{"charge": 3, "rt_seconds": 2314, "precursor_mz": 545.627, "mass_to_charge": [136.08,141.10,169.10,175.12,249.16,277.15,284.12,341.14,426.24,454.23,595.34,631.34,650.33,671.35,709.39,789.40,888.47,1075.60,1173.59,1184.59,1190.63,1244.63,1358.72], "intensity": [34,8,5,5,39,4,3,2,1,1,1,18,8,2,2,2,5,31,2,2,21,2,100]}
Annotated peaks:
* 175.12 = y1 +R
* 650.33 = y5
* 1075.60 = y9
* 1190.63 = y10 +D
* 631.34 = y11(2+) +A
* 1358.72 = y12 +P
* 277.15 = b2 +YI
* 789.40 = y6-NH3
* 888.47 = y7-NH3
* 1173.59 = y10-NH3
* 1244.63 = y11-NH3
* 671.35 = y12-NH3(2+)
* 249.16 = a2
* 141.10 = internal PA-CO
* 169.10 = internal PA
* 284.12 = internal PAD
* 341.14 = internal PADG
* 454.23 = internal PADGI
* 136.08 = immonium Y
Proposed sequence: YIPADGIVRPYSQR
How sure: strong, 90%
Chemical formula: C74H115N21O21; Calculated monoisotopic mass: 1633.8576 Da; Share of listed intensity explained: 98%; Bond coverage: 6 of 13; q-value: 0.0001; Protein's organism: Sordaria macrospora; Order not fixed by the main ion series: Y1-I2, G6-R9, P10-Q13

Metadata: The biological material was derived from Sordaria macrospora. Sample details: strain: R19027 (wild type); genotype: wild type; genome: PRJNA391581; material: mycelium; time: 7 days; medium: BMM liquid medium; method: trypsin digestion, pH 8. The proteins underwent trypsin digestion.